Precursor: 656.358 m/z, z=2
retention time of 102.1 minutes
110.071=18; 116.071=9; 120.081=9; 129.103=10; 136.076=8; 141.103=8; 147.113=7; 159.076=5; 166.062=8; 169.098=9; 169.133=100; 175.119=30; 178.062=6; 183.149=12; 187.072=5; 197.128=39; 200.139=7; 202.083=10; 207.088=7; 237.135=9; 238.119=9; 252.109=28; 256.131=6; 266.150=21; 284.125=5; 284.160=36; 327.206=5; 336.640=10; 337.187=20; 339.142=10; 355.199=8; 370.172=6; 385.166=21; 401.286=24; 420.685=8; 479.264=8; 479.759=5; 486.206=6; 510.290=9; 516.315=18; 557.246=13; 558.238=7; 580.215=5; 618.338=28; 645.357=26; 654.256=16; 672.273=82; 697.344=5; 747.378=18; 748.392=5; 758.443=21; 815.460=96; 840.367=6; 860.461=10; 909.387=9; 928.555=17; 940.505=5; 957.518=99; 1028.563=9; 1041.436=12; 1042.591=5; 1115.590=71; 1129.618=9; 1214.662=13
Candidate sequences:
  PVSAPLEGLIC(+57.02)R (confidence 99%)
Modified residues: carbamidomethylation on C11 | Chemical formula: C57H98N16O17S | Explained intensity: 49% | Backbone bonds with an ion: 8 of 11 | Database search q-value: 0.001 | From protein: Nuclear receptor corepressor 1 (Ncor1, Q60974) | Protein positions: 1275-1286 | Species: Mus musculus | Termini: one end was not made by the enzyme
Peak identities: a2 at 169.13, y8 at 957.52, y10 at 1115.59, b2 at 197.13, b3 at 284.16, y1 at 175.12, y5 at 618.34, b3-18 at 266.15, b4-18 at 337.19, y6 at 747.38, y11 at 1214.66, y7 at 860.46, int(SAP-18) at 238.12, y9 at 1028.56, int(AP) at 169.10, int(PLEGL) at 510.29, y8^2+ at 479.26, int(AP-28) at 141.10, b4 at 355.20, int(SAP) at 256.13, y8-17 at 940.51, int(SA) at 159.08, int(EG) at 187.07

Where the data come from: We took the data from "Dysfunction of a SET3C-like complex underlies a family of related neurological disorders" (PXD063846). The sample derives from Mus musculus. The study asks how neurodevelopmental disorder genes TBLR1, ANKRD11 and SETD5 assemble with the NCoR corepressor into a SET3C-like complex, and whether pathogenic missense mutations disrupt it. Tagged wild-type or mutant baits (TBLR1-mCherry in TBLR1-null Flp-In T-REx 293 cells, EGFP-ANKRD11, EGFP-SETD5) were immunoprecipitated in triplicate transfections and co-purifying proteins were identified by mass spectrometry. Sample conditions: strain: Flp-In T-REx 293; material: cells; genotype: TBLR1 knockout; treatment: bait: wild-type TBLR1-mCherry. Proteins were subjected to digestion with trypsin. The fragments were produced by HCD.